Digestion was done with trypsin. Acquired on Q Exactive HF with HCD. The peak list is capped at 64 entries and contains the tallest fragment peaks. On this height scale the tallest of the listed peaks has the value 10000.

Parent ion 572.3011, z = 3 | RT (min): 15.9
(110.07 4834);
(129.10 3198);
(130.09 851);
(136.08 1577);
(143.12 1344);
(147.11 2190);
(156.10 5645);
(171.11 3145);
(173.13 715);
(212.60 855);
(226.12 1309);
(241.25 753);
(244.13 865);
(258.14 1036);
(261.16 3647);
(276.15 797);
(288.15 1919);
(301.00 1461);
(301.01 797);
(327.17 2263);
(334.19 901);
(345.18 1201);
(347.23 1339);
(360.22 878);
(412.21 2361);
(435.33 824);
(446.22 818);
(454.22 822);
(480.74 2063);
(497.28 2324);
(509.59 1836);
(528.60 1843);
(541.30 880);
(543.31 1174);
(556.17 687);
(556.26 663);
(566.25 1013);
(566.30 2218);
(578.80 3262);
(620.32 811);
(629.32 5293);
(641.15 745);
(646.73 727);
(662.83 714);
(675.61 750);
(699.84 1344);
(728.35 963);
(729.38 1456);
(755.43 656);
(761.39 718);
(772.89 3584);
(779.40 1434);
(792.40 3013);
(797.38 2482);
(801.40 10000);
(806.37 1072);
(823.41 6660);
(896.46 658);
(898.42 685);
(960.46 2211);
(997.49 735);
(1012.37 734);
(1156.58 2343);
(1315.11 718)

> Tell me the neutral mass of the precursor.
Computed: 1713.881 Da. Method: (m/z − 1.00728) × 3.

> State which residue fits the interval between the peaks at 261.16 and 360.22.
The interval measures 99.06 and matches valine (V), residue mass 99.07.

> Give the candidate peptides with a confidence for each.
LGSK[Lactyl]TPVHPNDHVNK (0.90)

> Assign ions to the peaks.
imm(H): 110.07
y1-H2O: 129.10
y1-NH3: 130.09
a2: 143.12
y1: 147.11
b2: 171.11
y2-NH3: 244.13
b3: 258.14
y2: 261.16
internal-SK[Lactyl]: 288.15
internal-GSK[Lactyl]-H2O: 327.17
internal-PVH: 334.19
internal-GSK[Lactyl]: 345.18
y3: 360.22
y7^2: 412.21
internal-GSK[Lactyl]T: 446.22
y8^2: 480.74
y4: 497.28
b5-H2O: 541.30
prec-H2O^3: 566.30
y10^2: 578.80
y11-H2O^2: 620.32
y11^2: 629.32
y12^2: 729.38
b7: 755.43
y13^2: 772.89
y14-H2O^2: 792.40
y14^2: 801.40
y7-NH3: 806.37
y7: 823.41
y8: 960.46
y10: 1156.58

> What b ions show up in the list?
b2, b3 and b7.

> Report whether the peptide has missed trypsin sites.
No missed sites.

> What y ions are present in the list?
y1, y2, y3, y4, y7, y8, y10, y11, y12, y13 and y14.

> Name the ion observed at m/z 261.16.
mz=261.16; ion=y2; description=the last 2 residues (NK), charge 1+